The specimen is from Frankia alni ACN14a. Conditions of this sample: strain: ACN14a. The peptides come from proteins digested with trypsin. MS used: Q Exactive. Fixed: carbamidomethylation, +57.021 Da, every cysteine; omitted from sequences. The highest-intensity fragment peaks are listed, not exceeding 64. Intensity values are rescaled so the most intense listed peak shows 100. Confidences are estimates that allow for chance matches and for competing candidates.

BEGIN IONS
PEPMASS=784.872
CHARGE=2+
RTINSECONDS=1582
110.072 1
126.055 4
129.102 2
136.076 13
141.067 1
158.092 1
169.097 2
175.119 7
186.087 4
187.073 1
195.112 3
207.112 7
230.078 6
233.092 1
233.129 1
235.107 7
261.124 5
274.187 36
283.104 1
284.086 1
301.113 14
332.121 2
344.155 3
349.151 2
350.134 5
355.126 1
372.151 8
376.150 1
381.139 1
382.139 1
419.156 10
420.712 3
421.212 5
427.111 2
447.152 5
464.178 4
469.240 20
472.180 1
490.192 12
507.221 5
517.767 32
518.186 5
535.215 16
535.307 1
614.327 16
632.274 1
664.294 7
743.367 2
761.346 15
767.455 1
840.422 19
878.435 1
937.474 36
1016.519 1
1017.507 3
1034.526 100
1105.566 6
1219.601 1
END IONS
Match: YADNAPPPEPQDVR - almost certain
Chemical formula: C68H101N19O24; Calculated mass: 1567.7267 Da; Explained intensity: 84%; Bond coverage: 10 of 13; Residues the ladder does not order: Y1-A2, P10-D12
Assignments: 1034.526 -> y9; 937.474 -> y8; 274.187 -> y2; 517.767 -> y9++; 469.240 -> y8++; 840.422 -> y7; 535.215 -> b5; 614.327 -> y5; 301.113 -> internal-ADN; 136.076 -> immonium Y; 372.151 -> internal-ADNA; 235.107 -> b2; 175.119 -> y1; 207.112 -> a2; 664.294 -> internal-PPEPQD; 230.078 -> internal-DN; 1105.566 -> y10; 350.134 -> b3; 518.186 -> b5-NH3; 507.221 -> a5; 447.152 -> b4-NH3; 186.087 -> internal-NA; 464.178 -> b4; 195.112 -> internal-PP; 420.712 -> y7++; 1017.507 -> y9-NH3; 332.121 -> b3-H2O; 743.367 -> y6; 169.097 -> internal-AP; 1016.519 -> y9-H2O; 158.092 -> y1-NH3; 1219.601 -> y11; 187.073 -> internal-AD; 632.274 -> b6